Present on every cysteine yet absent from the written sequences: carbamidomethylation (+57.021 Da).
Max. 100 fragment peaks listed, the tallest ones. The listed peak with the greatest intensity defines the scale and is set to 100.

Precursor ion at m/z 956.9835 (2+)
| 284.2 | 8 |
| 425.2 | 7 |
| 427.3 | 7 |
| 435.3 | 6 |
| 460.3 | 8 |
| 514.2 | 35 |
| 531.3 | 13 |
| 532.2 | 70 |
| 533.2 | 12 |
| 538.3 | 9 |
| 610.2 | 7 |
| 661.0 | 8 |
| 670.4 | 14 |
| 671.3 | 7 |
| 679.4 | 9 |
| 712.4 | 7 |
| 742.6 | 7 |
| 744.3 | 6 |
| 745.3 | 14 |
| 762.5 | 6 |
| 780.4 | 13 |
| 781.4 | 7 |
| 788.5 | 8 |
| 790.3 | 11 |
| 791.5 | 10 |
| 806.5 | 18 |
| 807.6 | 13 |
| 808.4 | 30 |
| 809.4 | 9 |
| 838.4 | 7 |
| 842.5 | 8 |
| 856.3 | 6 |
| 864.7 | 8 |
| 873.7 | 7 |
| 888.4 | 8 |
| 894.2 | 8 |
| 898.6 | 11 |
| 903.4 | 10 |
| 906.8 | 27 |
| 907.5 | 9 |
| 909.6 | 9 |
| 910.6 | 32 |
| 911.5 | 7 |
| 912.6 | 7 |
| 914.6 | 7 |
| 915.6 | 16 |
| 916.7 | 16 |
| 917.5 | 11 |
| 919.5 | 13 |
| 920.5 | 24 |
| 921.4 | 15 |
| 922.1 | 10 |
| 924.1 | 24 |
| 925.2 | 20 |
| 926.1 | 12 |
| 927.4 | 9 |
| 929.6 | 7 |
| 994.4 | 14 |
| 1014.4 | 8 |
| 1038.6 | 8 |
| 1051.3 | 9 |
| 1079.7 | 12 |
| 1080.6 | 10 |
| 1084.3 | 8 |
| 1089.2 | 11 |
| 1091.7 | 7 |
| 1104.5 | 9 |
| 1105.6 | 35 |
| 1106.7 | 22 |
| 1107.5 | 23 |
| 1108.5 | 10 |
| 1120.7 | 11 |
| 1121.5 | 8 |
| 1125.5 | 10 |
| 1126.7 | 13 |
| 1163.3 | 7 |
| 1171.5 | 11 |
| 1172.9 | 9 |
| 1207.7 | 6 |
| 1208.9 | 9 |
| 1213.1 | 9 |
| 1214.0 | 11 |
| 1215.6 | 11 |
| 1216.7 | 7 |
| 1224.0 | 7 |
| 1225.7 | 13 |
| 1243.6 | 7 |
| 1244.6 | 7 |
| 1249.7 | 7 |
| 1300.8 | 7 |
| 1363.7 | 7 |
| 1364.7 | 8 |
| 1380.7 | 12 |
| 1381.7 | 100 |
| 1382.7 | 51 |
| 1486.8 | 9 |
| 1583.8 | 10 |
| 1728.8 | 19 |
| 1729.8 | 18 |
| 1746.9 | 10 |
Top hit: R(+10)YSDFEWLK(+8)NELER(+10) (prob. 0.99)
Monoisotopic mass: 1911.9473 Da; Bonds covered: 9 of 13; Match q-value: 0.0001; Protein's organism: Homo sapiens; Order not shown by the fragments: S3-D4, F5-E6, N10-E11, L12-E13
Labelled peaks: 427.3 -> y3 | 670.4 -> y5 | 806.5 -> y6 | 919.5 -> y7 | 460.3 -> y7^2 | 1105.6 -> y8 | 1381.7 -> y10 | 1583.8 -> y12 | 1746.9 -> y13 | 532.2 -> b4 | 808.4 -> b6 | 994.4 -> b7 | 1107.5 -> b8 | 1243.6 -> b9 | 1486.8 -> b11 | 1728.8 -> b13 | 538.3 -> y4-H2O | 788.5 -> y6-H2O | 1363.7 -> y10-H2O | 1364.7 -> y10-NH3 | 514.2 -> b4-H2O | 790.3 -> b6-H2O | 1225.7 -> b9-H2O | 780.4 -> a6 | 1215.6 -> a9 | 679.4 -> b5 or b10^2 | 533.2 -> b4 M+1 | 671.3 -> y5 M+1 | 809.4 -> b6 M+1 | 1106.7 -> y8 M+1 | 1108.5 -> b8 M+1 | 1382.7 -> y10 M+1

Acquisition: Species sampled: Homo sapiens. Proteins were cut into peptides with trypsin. Setup: LTQ Orbitrap Velos, CID. Low-resolution MS/MS; allow 0.5 m/z on fragment masses.